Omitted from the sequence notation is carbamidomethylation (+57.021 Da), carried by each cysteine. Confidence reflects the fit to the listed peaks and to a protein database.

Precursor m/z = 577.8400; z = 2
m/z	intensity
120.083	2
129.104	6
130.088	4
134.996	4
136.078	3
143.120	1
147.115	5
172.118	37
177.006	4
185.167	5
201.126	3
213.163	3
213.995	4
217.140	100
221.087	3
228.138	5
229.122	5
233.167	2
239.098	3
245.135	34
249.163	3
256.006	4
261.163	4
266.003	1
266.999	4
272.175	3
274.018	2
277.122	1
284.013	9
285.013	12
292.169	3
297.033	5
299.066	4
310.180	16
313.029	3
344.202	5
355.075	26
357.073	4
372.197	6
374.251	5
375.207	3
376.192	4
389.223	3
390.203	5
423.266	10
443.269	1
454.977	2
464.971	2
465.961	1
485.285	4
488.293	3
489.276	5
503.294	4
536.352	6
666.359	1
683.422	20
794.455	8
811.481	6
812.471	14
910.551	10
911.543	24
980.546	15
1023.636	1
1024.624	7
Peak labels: 147.115 = y1 +K | 310.180 = y2 +Y | 423.266 = y3 +L | 536.352 = y4 +L | 683.422 = y5 +F | 811.481 = y6 +Q | 910.551 = y7 +V | 1023.636 = y8 +L | 245.135 = b2 +ML | 344.202 = b3 +V | 129.104 = y1-H2O | 130.088 = y1-NH3 | 292.169 = y2-H2O | 794.455 = y6-NH3 | 217.140 = a2 | 185.167 = int LV-CO | 213.163 = int LV | 228.138 = int VQ | 233.167 = int FL-CO | 261.163 = int FL | 374.251 = int FLL | 375.207 = int VQF | 389.223 = int QFL | 488.293 = int LVQF | 120.083 = immonium F | 136.078 = immonium Y
Match: MLVQFLLYK (high, 99%)
Matched intensity: 53%
From protein: Melanoma-associated antigen B4 (MAGEB4, O15481)
Position in protein: 115-123
Species: Homo sapiens

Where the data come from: Source organism: Homo sapiens. Proteins were digested with trypsin. Precursor fragmentation: HCD.